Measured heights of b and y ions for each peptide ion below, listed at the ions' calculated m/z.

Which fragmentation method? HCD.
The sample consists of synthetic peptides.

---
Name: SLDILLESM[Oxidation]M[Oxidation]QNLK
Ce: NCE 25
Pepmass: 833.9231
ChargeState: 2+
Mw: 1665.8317
peakList:
  147.113: 21  # y1
  201.123: 18  # b2
  260.197: 15  # y2
  316.150: 84  # b3
  374.240: 20  # y3
  429.234: 79  # b4
  502.298: 10  # y4
  506.726: 1  # y8²⁺
  542.318: 69  # b5
  563.268: 7  # y9²⁺
  619.810: 13  # y10²⁺
  649.334: 14  # y5
  655.403: 24  # b6
  676.352: 10  # y11²⁺
  733.865: 3  # y12²⁺
  784.445: 15  # b7
  790.407: 1  # y13²⁺
  796.369: 20  # y6
  871.477: 5  # b8
  883.401: 80  # y7
  1012.444: 100  # y8
  1018.513: 2  # b9
  1125.528: 95  # y9
  1165.548: 3  # b10
  1238.612: 47  # y10
  1293.606: 4  # b11
  1351.696: 4  # y11
  1407.649: 4  # b12
  1466.723: 5  # y12
  1520.734: 8  # b13

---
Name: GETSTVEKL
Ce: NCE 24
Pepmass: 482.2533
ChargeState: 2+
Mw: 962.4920
peakList:
  132.102: 9  # y1
  187.071: 62  # b2
  260.197: 21  # y2
  288.119: 20  # b3
  295.181: 1  # y5²⁺
  338.697: 1  # y6²⁺
  375.151: 2  # b4
  389.221: 32  # y7²⁺
  416.706: 3  # b8²⁺
  453.743: 2  # y8²⁺
  476.199: 3  # b5
  488.308: 18  # y4
  575.267: 5  # b6
  589.356: 31  # y5
  676.388: 50  # y6
  704.310: 6  # b7
  777.435: 100  # y7
  832.405: 6  # b8

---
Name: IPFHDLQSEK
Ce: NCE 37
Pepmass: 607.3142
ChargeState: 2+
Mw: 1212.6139
peakList:
  147.113: 33  # y1
  211.144: 23  # b2
  276.155: 8  # y2
  363.187: 26  # y3
  428.712: 100  # y7²⁺
  491.246: 12  # y4
  502.246: 38  # y8²⁺
  550.772: 88  # y9²⁺
  604.330: 32  # y5
  610.298: 17  # b5
  719.357: 61  # y6
  723.382: 4  # b6
  856.416: 86  # y7
  1003.484: 52  # y8
  1100.537: 19  # y9

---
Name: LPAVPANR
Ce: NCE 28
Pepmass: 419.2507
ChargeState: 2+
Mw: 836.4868
peakList:
  175.119: 11  # y1
  211.144: 14  # b2
  278.664: 4  # y5²⁺
  282.181: 15  # b3
  362.709: 100  # y7²⁺
  381.250: 10  # b4
  457.252: 89  # y4
  556.320: 17  # y5
  627.357: 48  # y6
  724.410: 14  # y7

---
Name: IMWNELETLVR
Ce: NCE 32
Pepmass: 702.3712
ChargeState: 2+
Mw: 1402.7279
peakList:
  175.119: 28  # y1
  245.132: 30  # b2
  274.187: 13  # y2
  387.271: 11  # y3
  488.319: 35  # y4
  545.254: 3  # b4
  580.309: 6  # y9²⁺
  617.362: 52  # y5
  645.829: 2  # y10²⁺
  674.297: 5  # b5
  730.446: 65  # y6
  859.488: 50  # y7
  973.531: 94  # y8
  1159.611: 100  # y9
  1290.651: 15  # y10

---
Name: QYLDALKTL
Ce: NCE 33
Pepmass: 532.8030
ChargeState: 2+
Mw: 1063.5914
peakList:
  132.102: 47  # y1
  233.150: 100  # y2
  292.129: 34  # b2
  361.245: 95  # y3
  387.242: 6  # y7²⁺
  405.213: 20  # b3
  467.256: 16  # b8²⁺
  474.329: 28  # y4
  545.366: 46  # y5
  591.277: 9  # b5
  660.393: 83  # y6
  704.361: 9  # b6
  773.477: 41  # y7
  936.540: 11  # y8

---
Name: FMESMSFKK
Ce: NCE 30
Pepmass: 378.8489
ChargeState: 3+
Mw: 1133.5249
peakList:
  147.113: 100  # y1
  275.208: 17  # y2
  279.116: 9  # b2
  320.678: 7  # y5²⁺
  364.194: 13  # y6²⁺
  422.276: 17  # y3
  428.715: 11  # y7²⁺
  494.236: 34  # y8²⁺
  509.308: 48  # y4
  640.349: 15  # y5
  727.381: 54  # y6
  856.423: 27  # y7

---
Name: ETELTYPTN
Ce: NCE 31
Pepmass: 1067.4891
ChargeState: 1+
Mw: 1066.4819
peakList:
  133.061: 5  # y1
  231.098: 25  # b2
  234.108: 23  # y2
  331.161: 100  # y3
  360.140: 19  # b3
  473.224: 6  # b4
  494.225: 28  # y4
  574.272: 6  # b5
  737.335: 2  # b6

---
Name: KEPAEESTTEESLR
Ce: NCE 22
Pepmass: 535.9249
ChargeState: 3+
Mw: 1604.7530
peakList:
  175.119: 10  # y1
  252.642: 3  # y4²⁺
  258.145: 6  # b2
  288.203: 9  # y2
  317.164: 8  # y5²⁺
  342.664: 11  # b6²⁺
  367.688: 49  # y6²⁺
  375.235: 36  # y3
  386.180: 12  # b7²⁺
  418.211: 22  # y7²⁺
  426.235: 9  # b4
  436.703: 6  # b8²⁺
  461.727: 11  # y8²⁺
  487.227: 6  # b9²⁺
  504.278: 93  # y4
  526.249: 13  # y9²⁺
  551.749: 12  # b10²⁺
  555.277: 21  # b5
  616.270: 10  # b11²⁺
  633.320: 100  # y5
  659.786: 4  # b12²⁺
  674.815: 12  # y12²⁺
  684.320: 32  # b6
  734.368: 78  # y6
  771.352: 25  # b7
  835.416: 17  # y7
  872.400: 31  # b8
  922.448: 11  # y8
  973.447: 13  # b9
  1102.490: 3  # b10

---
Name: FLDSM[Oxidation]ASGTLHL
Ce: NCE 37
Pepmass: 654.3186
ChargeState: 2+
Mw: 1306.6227
peakList:
  132.102: 12  # y1
  261.160: 24  # b2
  269.161: 88  # y2
  376.187: 14  # b3
  382.245: 14  # y3
  466.729: 4  # y9²⁺
  540.314: 18  # y5
  627.346: 29  # y6
  698.383: 33  # y7
  845.419: 7  # y8
  932.451: 12  # y9
  1047.478: 100  # y10
  1160.562: 10  # y11

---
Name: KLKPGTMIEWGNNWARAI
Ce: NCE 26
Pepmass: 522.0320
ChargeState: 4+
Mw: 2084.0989
peakList:
  132.102: 38  # y1
  203.139: 4  # y2
  242.186: 5  # b2
  308.682: 7  # y5²⁺
  359.240: 19  # y3
  365.703: 4  # y6²⁺
  370.281: 4  # b3
  378.725: 5  # b7²⁺
  395.555: 2  # b10³⁺
  422.725: 2  # y7²⁺
  430.277: 100  # y4
  435.267: 7  # b8²⁺
  452.576: 2  # b12³⁺
  490.590: 5  # b13³⁺
  499.789: 16  # b9²⁺
  592.828: 9  # b10²⁺
  616.357: 30  # y5
  621.339: 16  # b11²⁺
  678.361: 22  # b12²⁺
  730.399: 13  # y6
  735.382: 33  # b13²⁺
  756.444: 3  # b7
  998.570: 3  # b9

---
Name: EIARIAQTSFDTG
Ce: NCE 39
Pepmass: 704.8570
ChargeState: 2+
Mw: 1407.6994
peakList:
  177.087: 100  # y2
  243.134: 23  # b2
  292.114: 9  # y3
  314.171: 6  # b3
  391.730: 3  # b7²⁺
  470.272: 73  # b4
  583.356: 19  # b5
  654.393: 54  # b6
  782.452: 76  # b7
  883.500: 27  # b8
  970.532: 49  # b9
  1117.600: 16  # b10
  1166.580: 7  # y11
  1232.627: 50  # b11

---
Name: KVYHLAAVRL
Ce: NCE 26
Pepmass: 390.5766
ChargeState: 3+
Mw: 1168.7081
peakList:
  132.102: 1  # y1
  228.171: 1  # b2
  264.650: 11  # b4²⁺
  265.176: 1  # y5²⁺
  288.203: 2  # y2
  321.192: 5  # b5²⁺
  356.711: 4  # b6²⁺
  387.271: 9  # y3
  390.248: 29  # y7²⁺
  392.229: 2  # b7²⁺
  458.309: 52  # y4
  471.780: 20  # y8²⁺
  521.314: 32  # y9²⁺
  528.293: 46  # b4
  529.346: 100  # y5
  641.377: 1  # b5
  642.430: 31  # y6
  779.489: 5  # y7
  942.552: 1  # y8

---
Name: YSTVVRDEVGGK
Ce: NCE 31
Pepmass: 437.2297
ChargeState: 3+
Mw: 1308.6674
peakList:
  147.113: 20  # y1
  204.134: 20  # y2
  251.103: 9  # b2
  261.156: 35  # y3
  360.224: 15  # y4
  380.701: 5  # y7²⁺
  430.235: 20  # y8²⁺
  479.769: 29  # y9²⁺
  489.267: 5  # y5
  530.293: 64  # y10²⁺
  573.809: 100  # y11²⁺
  604.294: 4  # y6
  760.395: 8  # y7
  859.463: 13  # y8
  958.532: 7  # y9